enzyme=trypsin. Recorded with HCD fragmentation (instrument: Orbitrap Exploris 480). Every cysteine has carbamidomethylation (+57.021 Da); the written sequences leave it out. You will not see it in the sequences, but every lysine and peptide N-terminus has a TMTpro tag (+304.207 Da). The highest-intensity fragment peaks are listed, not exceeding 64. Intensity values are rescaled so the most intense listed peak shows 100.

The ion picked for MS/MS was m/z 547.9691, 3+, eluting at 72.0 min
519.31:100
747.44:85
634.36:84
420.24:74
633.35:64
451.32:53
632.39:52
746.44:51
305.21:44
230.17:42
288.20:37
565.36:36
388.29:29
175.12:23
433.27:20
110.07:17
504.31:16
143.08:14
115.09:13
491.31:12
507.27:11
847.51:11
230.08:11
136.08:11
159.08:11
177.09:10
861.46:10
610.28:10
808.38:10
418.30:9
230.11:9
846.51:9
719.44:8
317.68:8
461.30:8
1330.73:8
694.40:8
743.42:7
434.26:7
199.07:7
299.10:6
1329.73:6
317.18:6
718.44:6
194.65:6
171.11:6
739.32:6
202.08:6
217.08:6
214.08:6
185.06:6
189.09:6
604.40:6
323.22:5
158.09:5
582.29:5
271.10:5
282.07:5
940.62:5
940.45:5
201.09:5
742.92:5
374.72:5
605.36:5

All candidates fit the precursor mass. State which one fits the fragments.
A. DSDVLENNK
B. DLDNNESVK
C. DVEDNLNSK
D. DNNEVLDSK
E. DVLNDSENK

Answer: E
Matched ions (b and y): 4 for A, 2 for B, 3 for C, 3 for D and 8 for E.

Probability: 99%
Fragment annotation: 305.21: whole tag, 420.24: b1, 451.32: y1, 491.31: a2, 519.31: b2, 565.36: y2, 604.40: a3, 632.39: b3, 694.40: y3, 718.44: a4, 746.44: b4, 861.46: b5